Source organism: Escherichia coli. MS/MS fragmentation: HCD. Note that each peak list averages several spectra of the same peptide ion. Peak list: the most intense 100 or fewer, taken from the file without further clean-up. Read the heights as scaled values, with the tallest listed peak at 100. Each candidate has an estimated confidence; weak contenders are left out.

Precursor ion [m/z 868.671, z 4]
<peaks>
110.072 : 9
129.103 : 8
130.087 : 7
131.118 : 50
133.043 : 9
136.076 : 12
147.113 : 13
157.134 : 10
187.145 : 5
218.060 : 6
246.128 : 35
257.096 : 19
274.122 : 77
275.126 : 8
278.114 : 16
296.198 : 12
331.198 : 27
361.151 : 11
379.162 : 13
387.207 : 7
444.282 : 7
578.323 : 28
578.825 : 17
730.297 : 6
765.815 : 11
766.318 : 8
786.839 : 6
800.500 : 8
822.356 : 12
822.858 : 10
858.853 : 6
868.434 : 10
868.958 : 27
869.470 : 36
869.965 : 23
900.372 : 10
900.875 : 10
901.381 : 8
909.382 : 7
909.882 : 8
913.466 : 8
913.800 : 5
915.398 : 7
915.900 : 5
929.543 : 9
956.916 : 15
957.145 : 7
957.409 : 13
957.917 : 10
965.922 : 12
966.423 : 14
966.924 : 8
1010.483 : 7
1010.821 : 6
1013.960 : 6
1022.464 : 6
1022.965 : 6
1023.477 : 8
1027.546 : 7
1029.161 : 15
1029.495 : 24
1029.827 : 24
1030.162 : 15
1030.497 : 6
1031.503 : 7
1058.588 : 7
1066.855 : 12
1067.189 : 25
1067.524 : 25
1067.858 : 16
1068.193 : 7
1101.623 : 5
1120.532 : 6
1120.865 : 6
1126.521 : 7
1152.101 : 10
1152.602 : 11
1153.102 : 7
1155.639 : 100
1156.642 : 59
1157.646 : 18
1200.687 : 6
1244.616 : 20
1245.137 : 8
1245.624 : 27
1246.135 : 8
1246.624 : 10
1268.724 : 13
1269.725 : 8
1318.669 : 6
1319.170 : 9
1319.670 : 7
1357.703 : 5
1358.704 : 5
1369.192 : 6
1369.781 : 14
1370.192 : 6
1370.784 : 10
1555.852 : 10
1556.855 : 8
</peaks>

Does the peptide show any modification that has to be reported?
Yes. To report: carbamidomethylation on C2 and carbamidomethylation on C5.

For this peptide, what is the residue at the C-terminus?
Lysine, i.e. K.

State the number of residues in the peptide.
Residues: 30.

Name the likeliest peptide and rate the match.
1) LC(cam)LGC(cam)MTFGEPDRGNHAWTLPEESSRPIIK (prob. 99%)

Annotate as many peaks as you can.
110.072 immonium H | 129.103 y1-H2O | 130.087 y1-NH3 | 133.043 immonium C(cam) | 147.113 y1 | 187.145 y3++ | 218.060 internal GC(cam) | 246.128 a2 | 274.122 b2 | 275.126 b2 isotope | 387.207 b3 | 578.323 y10++ | 578.825 y10++ isotope | 800.500 y7 | 929.543 y8 | 1029.161 y27+++ | 1029.495 y27+++ isotope | 1029.827 y27+++ 2nd isotope | 1030.162 y27+++ 3rd isotope | 1058.588 y9 | 1066.855 y28+++ | 1067.189 y28+++ isotope | 1067.524 y28+++ 2nd isotope | 1067.858 y28+++ 3rd isotope | 1152.101 y20++ | 1152.602 y20++ isotope | 1153.102 y20++ 2nd isotope | 1155.639 y10 | 1156.642 y10 isotope | 1157.646 y10 2nd isotope | 1245.137 y22++ | 1268.724 y11 | 1269.725 y11 isotope | 1318.669 y23++ | 1319.170 y23++ isotope | 1319.670 y23++ 2nd isotope | 1369.192 y24++ | 1369.781 y12 | 1370.784 y12 isotope | 1555.852 y13 | 1556.855 y13 isotope